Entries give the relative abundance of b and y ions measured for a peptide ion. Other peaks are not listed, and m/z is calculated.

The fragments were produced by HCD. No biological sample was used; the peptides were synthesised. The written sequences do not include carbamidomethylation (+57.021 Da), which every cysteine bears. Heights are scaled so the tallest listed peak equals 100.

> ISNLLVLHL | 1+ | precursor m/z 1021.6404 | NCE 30
269.16 100 y2
315.17 42 b3
382.24 61 y3
428.25 69 b4
481.31 29 y4
541.33 44 b5
594.40 11 y5
640.40 51 b6
753.49 17 b7
821.52 6 y7
890.55 28 b8
908.56 15 y8

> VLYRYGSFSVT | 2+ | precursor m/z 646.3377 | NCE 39
120.07 100 y1
213.16 65 b2
219.13 40 y2
306.17 1 y3
376.22 7 b3
532.32 47 b4
540.26 3 y9 2+
695.39 8 b5
752.41 17 b6
839.44 69 b7
916.45 7 y8
986.51 43 b8
1073.54 68 b9
1079.52 29 y9
1172.61 3 b10
1192.60 7 y10

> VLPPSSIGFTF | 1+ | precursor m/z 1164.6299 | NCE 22
581.33 1 b6
694.41 9 b7
751.43 3 b8
855.42 2 y8
898.50 11 b9
952.48 100 y9
999.55 7 b10

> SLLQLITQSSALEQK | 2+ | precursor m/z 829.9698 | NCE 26
147.11 5 y1
201.12 23 b2
275.17 11 y2
314.21 19 b3
404.21 15 y3
442.27 27 b4
517.30 11 y4
555.35 42 b5
588.34 9 y5
668.43 18 b6
673.37 9 y12 2+
675.37 14 y6
729.91 6 y13 2+
762.40 32 y7
769.48 6 b7
890.46 22 y8
897.54 3 b8
984.57 4 b9
991.51 100 y9
1104.59 66 y10
1142.64 1 b11
1217.67 37 y11
1255.73 1 b12
1345.73 13 y12
1458.82 2 y13

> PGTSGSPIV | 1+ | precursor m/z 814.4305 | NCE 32
155.08 13 b2
231.17 11 y2
256.13 36 b3
328.22 74 y3
343.16 27 b4
400.18 11 b5
415.26 11 y4
487.21 100 b6
559.31 6 y6
584.27 33 b7
697.35 54 b8

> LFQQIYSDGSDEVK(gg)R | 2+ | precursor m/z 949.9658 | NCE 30
175.12 10 y1
261.16 14 b2
389.22 24 b3
417.26 8 y2
516.33 6 y3
517.28 37 b4
630.36 16 b5
635.29 3 y10 2+
645.37 13 y4
755.86 1 y12 2+
760.39 4 y5
793.42 4 b6
819.89 2 y13 2+
847.43 6 y6
893.42 4 y14 2+
904.45 43 y7
1019.48 25 y8
1106.51 61 y9
1269.57 100 y10
1382.65 27 y11
1510.71 11 y12
1638.77 1 y13

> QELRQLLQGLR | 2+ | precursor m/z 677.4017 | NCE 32
175.12 32 y1
258.11 7 b2
288.20 2 y2
345.22 10 y3
371.19 2 b3
384.72 1 b6 2+
473.28 9 y4
505.29 1 b8 2+
527.29 6 b4
533.80 4 b9 2+
548.85 100 y9 2+
586.37 11 y5
613.37 2 y10 2+
655.35 2 b5
699.45 10 y6
768.44 4 b6
827.51 15 y7
881.52 8 b7
1009.58 6 b8
1066.60 5 b9
1179.68 8 b10

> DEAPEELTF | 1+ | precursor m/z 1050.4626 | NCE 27
166.09 6 y1
245.08 9 b2
316.11 19 b3
671.25 44 b6
735.36 100 y6
784.34 61 b7
806.39 15 y7
885.38 32 b8

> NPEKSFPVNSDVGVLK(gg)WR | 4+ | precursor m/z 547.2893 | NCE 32
175.12 17 y1
212.10 6 b2
352.17 6 b6 2+
358.71 19 y4 2+
361.20 50 y2
400.70 30 b7 2+
450.23 4 b8 2+
469.24 18 b4
486.29 5 y7 2+
507.26 3 b9 2+
556.27 10 b5
587.32 8 y9 2+
603.34 82 y3
608.29 11 b11 2+
644.34 6 y10 2+
686.33 13 b13 2+
703.34 59 b6
716.42 100 y4
742.40 13 y12 2+
800.39 6 b7
815.49 20 y5
872.51 98 y6
899.46 11 b8
971.58 23 y7
1086.61 16 y8
1173.64 7 y9
1215.56 4 b11
1287.68 12 y10

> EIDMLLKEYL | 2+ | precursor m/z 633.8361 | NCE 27
132.10 100 y1
243.13 32 b2
295.17 76 y2
358.16 25 b3
552.30 39 y4
602.29 25 b5
665.39 59 y5
778.47 39 y6
909.51 21 y7
1024.54 85 y8
1135.57 24 b9

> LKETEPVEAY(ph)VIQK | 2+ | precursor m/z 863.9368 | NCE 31
147.11 9 y1
242.19 21 b2
275.17 13 y2
371.23 23 b3
388.26 9 y3
472.28 6 b4
487.32 6 y4
563.78 6 y9 2+
601.32 31 b5
620.78 8 b10 2+
730.35 10 y5
797.44 8 b7
801.39 15 y6
807.39 14 y13 2+
926.48 4 b8
930.43 8 y7
997.52 5 b9
1029.50 6 y8
1126.55 100 y9
1240.55 5 b10
1255.60 9 y10
1339.62 10 b11
1356.64 19 y11
1452.70 7 b12
1485.69 13 y12
1580.76 2 b13

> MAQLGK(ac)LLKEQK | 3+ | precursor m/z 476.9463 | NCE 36
147.11 64 y1
203.08 53 b2
275.17 51 y2
331.14 32 b3
379.74 6 y6 2+
404.21 43 y3
464.79 17 y7 2+
493.31 76 y8 2+
532.31 97 y4
549.85 38 y9 2+
645.39 83 y5
649.40 19 y11 2+
758.48 100 y6
928.58 15 y7
985.60 80 y8
1098.69 37 y9

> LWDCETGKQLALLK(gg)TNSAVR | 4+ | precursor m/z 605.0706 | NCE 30
175.12 12 y1
274.19 5 y2
300.17 31 b2
324.18 2 y6 2+
345.22 6 y3
415.20 4 b3
432.26 21 y4
445.25 23 y7 2+
501.79 28 y8 2+
546.30 33 y5
558.33 16 y9 2+
559.75 8 b9 2+
575.23 1 b4
593.85 6 y10 2+
616.29 8 b10 2+
647.35 100 y6
650.39 3 y11 2+
651.81 14 b11 2+
662.68 4 b16 3+
668.36 6 y17 3+
704.27 2 b5
706.70 35 y18 3+
708.35 6 b12 2+
768.73 18 y19 3+
778.47 2 y13 2+
805.32 2 b6
806.98 6 y14 2+
857.50 9 y15 2+
889.48 45 y7
922.02 8 y16 2+
990.43 4 b8
1002.04 5 y17 2+
1002.57 24 y8
1059.55 5 y18 2+
1115.65 9 y9
1118.49 6 b9
1186.69 3 y10
1302.61 5 b11
1415.70 3 b12